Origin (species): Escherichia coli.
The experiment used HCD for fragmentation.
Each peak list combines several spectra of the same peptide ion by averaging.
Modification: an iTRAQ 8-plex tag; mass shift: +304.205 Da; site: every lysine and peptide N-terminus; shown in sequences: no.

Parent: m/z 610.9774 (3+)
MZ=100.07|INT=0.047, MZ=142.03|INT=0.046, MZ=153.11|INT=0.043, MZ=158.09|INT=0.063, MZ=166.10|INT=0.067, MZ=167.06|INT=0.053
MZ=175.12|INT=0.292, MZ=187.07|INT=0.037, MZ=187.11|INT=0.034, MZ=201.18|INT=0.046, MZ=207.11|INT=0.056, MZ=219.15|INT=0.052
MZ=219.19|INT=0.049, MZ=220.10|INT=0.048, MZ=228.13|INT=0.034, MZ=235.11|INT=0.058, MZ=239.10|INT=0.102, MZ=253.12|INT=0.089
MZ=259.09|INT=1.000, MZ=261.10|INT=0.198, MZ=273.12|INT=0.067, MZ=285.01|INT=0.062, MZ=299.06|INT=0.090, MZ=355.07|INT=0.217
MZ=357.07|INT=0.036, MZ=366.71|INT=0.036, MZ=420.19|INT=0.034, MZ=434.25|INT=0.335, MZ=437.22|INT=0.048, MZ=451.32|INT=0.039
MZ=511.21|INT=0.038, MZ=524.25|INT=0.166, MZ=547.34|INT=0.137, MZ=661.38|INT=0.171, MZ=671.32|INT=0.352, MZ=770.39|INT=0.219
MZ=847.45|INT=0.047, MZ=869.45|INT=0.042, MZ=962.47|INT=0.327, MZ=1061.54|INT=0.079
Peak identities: 175.12 [y1 +R], 437.22 [y3 +FD], 524.25 [y4 +S], 671.32 [y5 +F], 770.39 [y6 +V], 869.45 [y7 +V], 434.25 [b1 +E], 547.34 [b2 +L], 661.38 [b3 +N], 847.45 [b5 +AD], 962.47 [b6 +D], 1061.54 [b7 +V], 158.09 [y1-NH3], 273.12 [y2-NH3], 420.19 [y3-NH3], 187.07 [internal AD], 207.11 [internal FS-CO], 228.13 [internal LN], 235.11 [internal FS]
Ranking: {"ELNADDVVFSFDR": "very high, 99%"}
PTMs: only the fixed ones
Formula: C74[13C]7H123N20[15N]O27
Protein's organism: Escherichia coli